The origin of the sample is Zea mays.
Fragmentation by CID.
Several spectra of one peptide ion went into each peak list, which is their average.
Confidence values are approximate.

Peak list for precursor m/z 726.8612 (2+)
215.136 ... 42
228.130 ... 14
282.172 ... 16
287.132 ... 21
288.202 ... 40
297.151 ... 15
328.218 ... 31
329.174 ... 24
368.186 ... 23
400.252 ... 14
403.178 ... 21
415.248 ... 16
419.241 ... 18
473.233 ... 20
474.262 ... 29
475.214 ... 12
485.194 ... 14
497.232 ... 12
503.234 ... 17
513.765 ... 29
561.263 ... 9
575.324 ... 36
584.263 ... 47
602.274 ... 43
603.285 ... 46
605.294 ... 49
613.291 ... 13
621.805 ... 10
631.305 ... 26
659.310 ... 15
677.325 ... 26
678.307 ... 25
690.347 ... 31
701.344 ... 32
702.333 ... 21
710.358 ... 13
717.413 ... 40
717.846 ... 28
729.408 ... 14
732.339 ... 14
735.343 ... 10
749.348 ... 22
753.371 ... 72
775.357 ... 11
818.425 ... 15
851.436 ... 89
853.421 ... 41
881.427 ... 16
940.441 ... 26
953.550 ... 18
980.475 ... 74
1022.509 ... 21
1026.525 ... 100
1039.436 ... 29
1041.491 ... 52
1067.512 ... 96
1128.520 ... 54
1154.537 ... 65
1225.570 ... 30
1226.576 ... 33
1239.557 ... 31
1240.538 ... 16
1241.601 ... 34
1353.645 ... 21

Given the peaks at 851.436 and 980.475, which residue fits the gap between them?
A gap of 129.039 fits glutamate (E), residue mass 129.043.

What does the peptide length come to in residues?
14 residues in total.

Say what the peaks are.
288.202 y2+ +LR, 474.262 y4+ +AD, 605.294 y5+ +M, 851.436 y7+ +VF, 980.475 y8+ +E, 1067.512 y9+ +S, 1154.537 y10+ +S, 1225.570 y11+ +A, 613.291 y11++, 1353.645 y13+ +GA, 677.325 y13++, 228.130 b3+ +VGA, 473.233 b6+ +ASS, 602.274 b7+ +E, 701.344 b8+ +V, 735.343 y6-NH3+, 368.186 b5-H2O+, 584.263 b7-H2O+, 717.846 prec-H2O++, 287.132 GAAS internal, 403.178 SSEV internal, 1226.576 y11+ M+1

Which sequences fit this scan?
VGAASSEVFMADLR (0.99)

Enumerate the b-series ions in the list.
b3, b6, b7 and b8.

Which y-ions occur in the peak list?
y2, y4, y5, y7, y8, y9, y10, y11 and y13.

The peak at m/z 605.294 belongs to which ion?
The ion y5+ gives the peak at m/z 605.294; it corresponds to the last 5 residues (MADLR), charge 1+.